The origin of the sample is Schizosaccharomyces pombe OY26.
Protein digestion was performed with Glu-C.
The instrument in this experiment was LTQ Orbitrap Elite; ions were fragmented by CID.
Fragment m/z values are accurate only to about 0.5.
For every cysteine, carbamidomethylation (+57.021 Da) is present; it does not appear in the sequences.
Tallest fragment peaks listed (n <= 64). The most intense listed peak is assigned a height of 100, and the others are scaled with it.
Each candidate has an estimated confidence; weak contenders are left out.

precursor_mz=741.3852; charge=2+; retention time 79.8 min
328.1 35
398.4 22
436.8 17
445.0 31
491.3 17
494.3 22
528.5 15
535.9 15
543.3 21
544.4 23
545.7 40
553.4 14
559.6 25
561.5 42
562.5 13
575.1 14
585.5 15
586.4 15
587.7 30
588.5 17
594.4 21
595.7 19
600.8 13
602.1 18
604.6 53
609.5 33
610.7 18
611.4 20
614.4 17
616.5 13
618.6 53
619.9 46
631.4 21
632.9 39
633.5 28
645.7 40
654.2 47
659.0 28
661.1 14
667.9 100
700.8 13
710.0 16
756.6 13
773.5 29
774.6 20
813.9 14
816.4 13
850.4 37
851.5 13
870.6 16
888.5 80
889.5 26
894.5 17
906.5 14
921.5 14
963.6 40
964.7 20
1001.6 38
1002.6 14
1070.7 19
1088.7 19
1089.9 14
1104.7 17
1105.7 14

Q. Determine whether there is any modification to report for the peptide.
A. Modifications to report: none.

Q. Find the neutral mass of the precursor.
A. The m/z less the proton mass (1.00728), all multiplied by 2, is 1480.756 Da.

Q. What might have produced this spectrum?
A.
1) RIKYPDDISFVE (secure)

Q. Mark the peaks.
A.
667.9  b11^2
888.5  b7
561.5  b4
1001.6  b8
445.0  b7^2
773.5  b6
889.5  b7 iso1
544.4  b4-NH3
398.4  b3
543.3  b4-H2O
594.4  y5
1070.7  b9-H2O
1088.7  b9
870.6  b7-H2O
921.5  y8
1089.9  b9 iso1
1002.6  b8 iso1
562.5  b4 iso1
756.6  b6-NH3

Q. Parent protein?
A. Probable rRNA-processing protein ebp2 (ebp2, O13802), residues 106 to 117.